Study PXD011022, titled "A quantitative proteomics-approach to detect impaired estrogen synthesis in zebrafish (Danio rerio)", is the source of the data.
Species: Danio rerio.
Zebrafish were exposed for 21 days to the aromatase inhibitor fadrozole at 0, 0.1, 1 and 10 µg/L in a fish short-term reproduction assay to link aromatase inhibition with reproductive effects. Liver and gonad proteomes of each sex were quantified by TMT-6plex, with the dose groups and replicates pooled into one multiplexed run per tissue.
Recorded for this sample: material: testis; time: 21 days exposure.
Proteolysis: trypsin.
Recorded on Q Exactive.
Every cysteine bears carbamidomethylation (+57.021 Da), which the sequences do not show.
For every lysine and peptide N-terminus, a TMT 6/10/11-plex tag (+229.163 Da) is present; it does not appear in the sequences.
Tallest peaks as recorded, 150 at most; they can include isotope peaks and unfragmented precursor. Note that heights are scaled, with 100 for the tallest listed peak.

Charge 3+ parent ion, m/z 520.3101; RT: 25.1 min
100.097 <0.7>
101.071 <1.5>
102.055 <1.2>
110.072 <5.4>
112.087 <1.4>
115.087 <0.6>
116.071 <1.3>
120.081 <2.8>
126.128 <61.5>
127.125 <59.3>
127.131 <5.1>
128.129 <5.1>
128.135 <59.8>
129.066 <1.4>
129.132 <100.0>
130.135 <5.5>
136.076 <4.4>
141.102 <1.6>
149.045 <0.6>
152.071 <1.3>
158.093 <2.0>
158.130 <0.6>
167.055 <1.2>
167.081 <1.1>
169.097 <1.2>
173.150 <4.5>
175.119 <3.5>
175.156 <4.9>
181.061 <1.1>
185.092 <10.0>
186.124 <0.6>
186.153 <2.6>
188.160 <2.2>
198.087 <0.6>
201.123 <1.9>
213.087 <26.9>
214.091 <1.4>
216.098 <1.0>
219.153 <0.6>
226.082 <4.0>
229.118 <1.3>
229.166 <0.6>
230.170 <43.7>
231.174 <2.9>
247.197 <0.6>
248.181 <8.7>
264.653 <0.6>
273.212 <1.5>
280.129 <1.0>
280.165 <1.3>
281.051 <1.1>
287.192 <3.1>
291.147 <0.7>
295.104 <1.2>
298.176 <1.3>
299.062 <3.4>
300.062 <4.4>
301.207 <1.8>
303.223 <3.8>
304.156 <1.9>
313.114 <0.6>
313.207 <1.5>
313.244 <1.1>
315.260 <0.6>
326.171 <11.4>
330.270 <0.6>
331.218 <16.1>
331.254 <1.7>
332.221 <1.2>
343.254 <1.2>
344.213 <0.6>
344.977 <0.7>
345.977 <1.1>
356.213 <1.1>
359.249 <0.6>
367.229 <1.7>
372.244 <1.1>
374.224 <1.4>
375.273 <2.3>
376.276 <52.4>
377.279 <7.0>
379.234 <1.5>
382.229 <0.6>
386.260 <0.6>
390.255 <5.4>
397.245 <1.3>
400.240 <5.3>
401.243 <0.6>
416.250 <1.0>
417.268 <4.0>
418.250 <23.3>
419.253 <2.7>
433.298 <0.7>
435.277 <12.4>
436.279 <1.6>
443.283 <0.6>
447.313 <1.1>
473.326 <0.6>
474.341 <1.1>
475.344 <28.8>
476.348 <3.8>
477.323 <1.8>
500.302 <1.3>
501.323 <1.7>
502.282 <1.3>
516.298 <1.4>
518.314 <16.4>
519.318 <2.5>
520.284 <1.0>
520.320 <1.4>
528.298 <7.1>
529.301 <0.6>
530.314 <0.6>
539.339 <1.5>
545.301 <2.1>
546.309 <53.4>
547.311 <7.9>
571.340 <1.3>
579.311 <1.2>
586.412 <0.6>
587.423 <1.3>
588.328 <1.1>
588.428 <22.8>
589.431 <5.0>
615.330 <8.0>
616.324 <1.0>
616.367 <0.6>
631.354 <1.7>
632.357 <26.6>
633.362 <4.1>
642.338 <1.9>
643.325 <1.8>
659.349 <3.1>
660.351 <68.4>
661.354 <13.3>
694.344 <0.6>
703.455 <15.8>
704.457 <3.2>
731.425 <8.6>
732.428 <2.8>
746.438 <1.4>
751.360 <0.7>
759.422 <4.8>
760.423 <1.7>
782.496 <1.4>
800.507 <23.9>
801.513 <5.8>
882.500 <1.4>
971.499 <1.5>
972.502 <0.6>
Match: TSQNVPDLVK
How sure: 0.99
PTMs: only the fixed ones
Molecular formula: C63[13C]8H121N15[15N]2O21
Mass error: -3.0 ppm
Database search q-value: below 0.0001
Organism: Danio rerio
Measured neutral mass: 1557.908 Da
Residues whose order the peaks leave open: none
Fragment annotation: imm. Q 101.071, reporter 126.128, reporter 127.125, reporter 127.131, reporter 128.129, reporter 128.135, reporter 129.132, reporter 130.135, internal-PD-CO 185.092, internal-SQ-H2O 198.087, internal-DL-CO 201.123, internal-PD 213.087, internal-PD isotope 214.091, internal-SQ 216.098, internal-DL 229.118, intact tag 230.170, intact tag isotope 231.174, a1 303.223, internal-PDL 326.171, b1 331.218, b1 isotope 332.221, y1-NH3 359.249, y1 376.276, y1 isotope 377.279, a2 390.255, b2-H2O 400.240, b2-H2O isotope 401.243, b2 418.250, b2 isotope 419.253, y2 475.344, y2 isotope 476.348, a3 518.314, a3 isotope 519.318, a3 2nd isotope 520.320, b3-H2O 528.298, b3-H2O isotope 529.301, b3 546.309, b3 isotope 547.311, y8++ 571.340, y3 588.428, y3 isotope 589.431, a4 632.357, a4 isotope 633.362, b4-H2O 642.338, b4-NH3 643.325, b4 660.351, b4 isotope 661.354, y4 703.455, y4 isotope 704.457, a5 731.425, a5 isotope 732.428, b5 759.422, b5 isotope 760.423, y5-H2O 782.496, y5 800.507, y5 isotope 801.513, b7 971.499, b7 isotope 972.502